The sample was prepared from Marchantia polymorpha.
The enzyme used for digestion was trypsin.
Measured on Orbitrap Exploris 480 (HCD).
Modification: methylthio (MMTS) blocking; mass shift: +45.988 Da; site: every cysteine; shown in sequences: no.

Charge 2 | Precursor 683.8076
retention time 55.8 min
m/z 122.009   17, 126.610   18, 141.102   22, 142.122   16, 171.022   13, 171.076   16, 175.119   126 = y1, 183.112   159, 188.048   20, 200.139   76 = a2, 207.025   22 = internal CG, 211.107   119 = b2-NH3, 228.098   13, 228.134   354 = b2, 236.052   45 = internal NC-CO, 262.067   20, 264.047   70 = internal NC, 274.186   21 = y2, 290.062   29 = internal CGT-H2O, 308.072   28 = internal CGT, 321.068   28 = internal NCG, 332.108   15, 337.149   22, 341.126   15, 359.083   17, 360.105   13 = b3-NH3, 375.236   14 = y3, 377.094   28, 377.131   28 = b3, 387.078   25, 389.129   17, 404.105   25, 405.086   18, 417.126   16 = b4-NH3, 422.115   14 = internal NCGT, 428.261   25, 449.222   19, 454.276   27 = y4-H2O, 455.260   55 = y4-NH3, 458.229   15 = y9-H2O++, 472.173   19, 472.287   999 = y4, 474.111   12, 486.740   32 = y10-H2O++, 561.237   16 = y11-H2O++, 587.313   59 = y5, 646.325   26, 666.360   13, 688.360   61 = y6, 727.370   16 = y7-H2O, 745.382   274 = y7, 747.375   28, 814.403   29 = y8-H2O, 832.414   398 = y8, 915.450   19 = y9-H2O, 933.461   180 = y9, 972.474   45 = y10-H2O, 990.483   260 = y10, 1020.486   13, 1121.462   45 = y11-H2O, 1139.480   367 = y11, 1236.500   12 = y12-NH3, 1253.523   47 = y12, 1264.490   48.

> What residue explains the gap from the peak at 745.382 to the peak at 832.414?
The two peaks differ by 87.032; this matches serine (S), residue mass 87.032.

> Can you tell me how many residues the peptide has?
It has 13 residues.

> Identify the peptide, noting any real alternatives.
LNCGTSGTDPTVR
Estimated confidence: high, 99%

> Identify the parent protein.
non-specific serine/threonine protein kinase (AXG93_2190s1300, A0A176WGF7), residues 209 to 221; it is shared, with other genes numbering 1.

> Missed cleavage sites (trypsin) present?
No site was missed.

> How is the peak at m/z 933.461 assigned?
The ion observed at m/z 933.461 is y9. It represents the last 9 residues (TSGTDPTVR), charge 1+.

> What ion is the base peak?
The peak at m/z 472.287 comes from y4, that is, the last 4 residues (PTVR), charge 1+.